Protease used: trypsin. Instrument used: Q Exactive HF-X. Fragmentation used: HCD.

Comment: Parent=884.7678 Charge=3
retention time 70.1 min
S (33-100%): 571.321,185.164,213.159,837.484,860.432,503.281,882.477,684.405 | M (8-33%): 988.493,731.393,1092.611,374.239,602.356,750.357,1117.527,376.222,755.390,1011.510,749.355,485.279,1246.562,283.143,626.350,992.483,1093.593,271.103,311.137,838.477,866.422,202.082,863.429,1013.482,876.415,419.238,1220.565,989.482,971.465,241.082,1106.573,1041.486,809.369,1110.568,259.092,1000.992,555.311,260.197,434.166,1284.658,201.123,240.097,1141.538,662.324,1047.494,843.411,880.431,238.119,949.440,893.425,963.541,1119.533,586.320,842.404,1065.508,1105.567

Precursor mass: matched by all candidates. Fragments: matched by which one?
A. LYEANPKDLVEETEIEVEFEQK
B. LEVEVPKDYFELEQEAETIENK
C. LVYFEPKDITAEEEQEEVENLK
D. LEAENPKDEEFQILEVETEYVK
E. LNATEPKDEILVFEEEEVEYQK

The answer is C, LVYFEPKDITAEEEQEEVENLK.

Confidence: 0.99
Fragment ions: {"a2": 185.164, "b2": 213.159, "y2": 260.197, "y3": 374.239, "b3": 376.222, "y4-H2O": 485.279, "y4": 503.281, "int. PKDIT": 555.311, "y5": 602.356, "int. PKDITA": 626.350, "y6": 731.393, "y7-NH3": 843.411, "y7": 860.432, "y8-NH3": 971.465, "y8": 988.493, "y17-NH3++": 992.483, "y17++": 1000.992, "y18++": 1065.508, "y9": 1117.527, "y20++": 1220.565, "y10": 1246.562}